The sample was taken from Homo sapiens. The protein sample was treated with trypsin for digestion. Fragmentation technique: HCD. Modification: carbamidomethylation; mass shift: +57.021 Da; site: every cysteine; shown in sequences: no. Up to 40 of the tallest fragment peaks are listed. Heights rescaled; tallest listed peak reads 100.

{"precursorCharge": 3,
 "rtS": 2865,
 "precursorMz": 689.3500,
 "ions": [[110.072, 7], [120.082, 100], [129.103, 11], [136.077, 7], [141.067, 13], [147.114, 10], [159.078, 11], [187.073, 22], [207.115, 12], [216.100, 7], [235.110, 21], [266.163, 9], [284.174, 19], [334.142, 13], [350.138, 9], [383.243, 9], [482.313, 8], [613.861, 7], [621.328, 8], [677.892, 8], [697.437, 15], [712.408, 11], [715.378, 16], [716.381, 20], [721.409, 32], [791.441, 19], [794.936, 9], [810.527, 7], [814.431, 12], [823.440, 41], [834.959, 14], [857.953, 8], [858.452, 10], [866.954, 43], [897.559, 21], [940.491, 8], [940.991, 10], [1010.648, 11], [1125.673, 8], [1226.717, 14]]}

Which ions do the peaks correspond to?
147.11 y1 +K
284.17 y2 +H
383.24 y3 +V
482.31 y4 +V
697.44 y6 +SK
810.53 y7 +L
897.56 y8 +S
1010.65 y9 +L
1125.67 y10 +D
1226.72 y11 +T
613.86 y11²⁺
677.89 y12²⁺ +Q
721.41 y13²⁺ +S
794.94 y14²⁺ +M(ox)
823.44 y15²⁺ +G
866.95 y16²⁺ +S
940.49 y17²⁺ +F
187.07 b2 +AD
334.14 b3 +F
129.10 y1-H2O
266.16 y2-H2O
712.41 y13-H2O²⁺
791.44 y15-CH4SO²⁺
814.43 y15-H2O²⁺
834.96 y16-CH4SO²⁺
857.95 y16-H2O²⁺
159.08 a2
207.12 FS-CO internal
216.10 SQ internal
235.11 FS internal
350.14 DFS internal
110.07 imm(H)
120.08 imm(F)
858.45 y16-H2O²⁺ M+1
940.99 y17²⁺ M+1

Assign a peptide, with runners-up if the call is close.
1) ADFSGM(ox)SQTDLSLSKVVHK | 99%